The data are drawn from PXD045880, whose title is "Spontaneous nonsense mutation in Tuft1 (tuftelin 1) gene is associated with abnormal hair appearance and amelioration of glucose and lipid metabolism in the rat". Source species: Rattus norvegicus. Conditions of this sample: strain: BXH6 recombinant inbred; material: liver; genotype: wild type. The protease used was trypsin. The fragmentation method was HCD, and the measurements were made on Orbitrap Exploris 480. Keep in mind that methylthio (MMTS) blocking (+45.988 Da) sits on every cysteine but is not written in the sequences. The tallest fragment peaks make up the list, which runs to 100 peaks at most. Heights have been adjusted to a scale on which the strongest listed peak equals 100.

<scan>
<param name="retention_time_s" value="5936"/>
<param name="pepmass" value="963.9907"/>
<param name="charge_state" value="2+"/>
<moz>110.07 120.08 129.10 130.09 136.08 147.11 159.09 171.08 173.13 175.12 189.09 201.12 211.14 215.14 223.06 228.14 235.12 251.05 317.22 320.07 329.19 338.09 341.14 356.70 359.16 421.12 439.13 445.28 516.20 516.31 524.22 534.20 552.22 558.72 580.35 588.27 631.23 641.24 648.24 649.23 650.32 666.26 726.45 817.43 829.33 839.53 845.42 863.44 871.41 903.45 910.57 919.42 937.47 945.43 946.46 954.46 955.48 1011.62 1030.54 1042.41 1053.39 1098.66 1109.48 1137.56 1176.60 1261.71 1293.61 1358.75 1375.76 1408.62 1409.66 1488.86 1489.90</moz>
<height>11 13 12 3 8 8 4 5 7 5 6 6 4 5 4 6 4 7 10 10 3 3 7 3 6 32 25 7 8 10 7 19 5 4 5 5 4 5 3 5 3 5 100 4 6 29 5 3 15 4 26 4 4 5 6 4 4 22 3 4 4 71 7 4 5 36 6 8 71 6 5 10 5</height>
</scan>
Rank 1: STCTINYSTALPLAQGIK (near certain, 99%)
Molecular formula: C83H139N21O27S2; Mass error: +4.0 ppm; Organism: Rattus norvegicus
Annotation:
726.45: y(7)
1375.76: y(13)
1098.66: y(11)
1261.71: y(12)
421.12: b(4)-H2O
839.53: y(8)
910.57: y(9)
439.13: b(4)
1011.62: y(10)
534.20: b(5)-H2O
129.10: y(1)-H2O
320.07: b(3)-H2O
317.22: y(3)
516.31: y(5)
136.08: Imm-Y
147.11: y(1)
1358.75: y(13)-NH3
445.28: y(4)
524.22: a(5)
251.05: int TC
228.14: int IN
829.33: b(7)
189.09: b(2)
580.35: int PLAQGI
649.23: b(6)-NH3
215.14: int TI
171.08: b(2)-H2O
666.26: b(6)
552.22: b(5)
211.14: int LP
955.48: p-NH3++
223.06: int TC-CO
130.09: y(1)-NH3
338.09: b(3)
648.24: b(6)-H2O